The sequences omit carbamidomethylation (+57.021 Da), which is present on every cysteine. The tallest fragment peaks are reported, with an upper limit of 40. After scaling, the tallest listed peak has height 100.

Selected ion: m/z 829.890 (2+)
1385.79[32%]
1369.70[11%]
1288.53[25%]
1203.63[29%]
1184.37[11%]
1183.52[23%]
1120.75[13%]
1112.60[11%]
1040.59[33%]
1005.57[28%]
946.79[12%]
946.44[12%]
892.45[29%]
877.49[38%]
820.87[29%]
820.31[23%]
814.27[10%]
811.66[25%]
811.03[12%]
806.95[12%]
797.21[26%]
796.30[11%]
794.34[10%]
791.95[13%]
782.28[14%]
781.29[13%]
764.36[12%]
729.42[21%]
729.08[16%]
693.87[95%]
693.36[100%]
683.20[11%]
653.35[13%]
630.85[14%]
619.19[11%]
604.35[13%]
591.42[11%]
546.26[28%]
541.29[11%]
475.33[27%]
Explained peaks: {"y5": 604.35, "y7 +SE": 820.31, "y8 +G": 877.49, "y9 +Y": 1040.59, "y10 +Y": 1203.63, "y14++": 794.34, "b6": 619.19, "b7 +Y": 782.28, "b11": 1183.52, "b13 +AM": 1385.79, "b7-H2O": 764.36, "a6": 591.42, "precursor-H2O++": 820.87, "b11 isotope": 1184.37}
Peptide call: AVADVYYGSEQAMVR
Confidence in the match: very high, 99%
Mods: none; Backbone bonds with an ion: 8 of 14; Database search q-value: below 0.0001; Source protein: Clp R domain-containing protein (AB1Y20_013221, A0AB34IN11); Location: 564-578; Residues the ladder does not order: V2-V5, S9-E10, A12-M13, V14-R15

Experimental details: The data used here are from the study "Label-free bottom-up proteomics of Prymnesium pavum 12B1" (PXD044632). Sample from Prymnesium parvum. The sample: strain: 12B1; material: lyophilized cell pellet; extract: tryptic peptides (urea/SDS lysate). Proteolysis: trypsin. The instrument in this experiment was Orbitrap Fusion; ions were fragmented by CID. Expect fragment mass errors of up to 0.5 m/z.